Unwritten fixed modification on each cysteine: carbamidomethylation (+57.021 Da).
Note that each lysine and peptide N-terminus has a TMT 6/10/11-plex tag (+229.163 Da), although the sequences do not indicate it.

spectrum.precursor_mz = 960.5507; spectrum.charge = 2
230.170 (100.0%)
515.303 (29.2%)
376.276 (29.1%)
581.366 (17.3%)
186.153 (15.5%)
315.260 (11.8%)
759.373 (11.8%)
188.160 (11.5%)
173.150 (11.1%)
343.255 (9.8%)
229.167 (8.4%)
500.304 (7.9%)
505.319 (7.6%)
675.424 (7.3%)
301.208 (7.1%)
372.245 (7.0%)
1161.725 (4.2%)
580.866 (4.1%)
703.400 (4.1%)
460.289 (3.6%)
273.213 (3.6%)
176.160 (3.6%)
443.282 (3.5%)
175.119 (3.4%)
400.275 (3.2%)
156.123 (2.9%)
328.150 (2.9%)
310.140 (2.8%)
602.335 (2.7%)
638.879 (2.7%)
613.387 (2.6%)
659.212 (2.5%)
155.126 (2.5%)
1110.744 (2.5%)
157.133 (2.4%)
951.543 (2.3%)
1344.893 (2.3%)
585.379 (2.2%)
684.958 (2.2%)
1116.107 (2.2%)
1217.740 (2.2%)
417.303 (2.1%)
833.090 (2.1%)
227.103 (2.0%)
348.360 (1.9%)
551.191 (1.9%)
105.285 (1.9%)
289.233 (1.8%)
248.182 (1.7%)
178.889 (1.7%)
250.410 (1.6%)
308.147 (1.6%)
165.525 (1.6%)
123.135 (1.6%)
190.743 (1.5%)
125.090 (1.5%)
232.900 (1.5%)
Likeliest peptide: IGDEDKEAVEK
Est. probability: 0.99
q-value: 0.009; From protein: Heat shock protein 70 (EMIHUDRAFT_442092, R1F8P6); Protein's organism: Emiliania huxleyi; Measured neutral mass: 1919.087 Da; Order not fixed by the main ion series: K6-E7, A8-V9
Assigned peaks:
m/z 230.170: cleaved tag
m/z 315.260: a_1
m/z 343.255: b_1
m/z 376.276: y_1
m/z 400.275: b_2
m/z 505.319: y_2
m/z 515.303: b_3
m/z 581.366: y_6^2+
m/z 602.335: internal EDK
m/z 638.879: y_7^2+
m/z 675.424: y_4
m/z 703.400: y_8^2+
m/z 759.373: b_5
m/z 951.543: precursor-H2O^2+
m/z 1161.725: y_6

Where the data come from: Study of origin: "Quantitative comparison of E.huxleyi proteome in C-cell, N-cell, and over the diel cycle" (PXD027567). The sample originates from Emiliania huxleyi. Peptides were generated by digestion with trypsin. Instrument and fragmentation method: Q Exactive HF, HCD.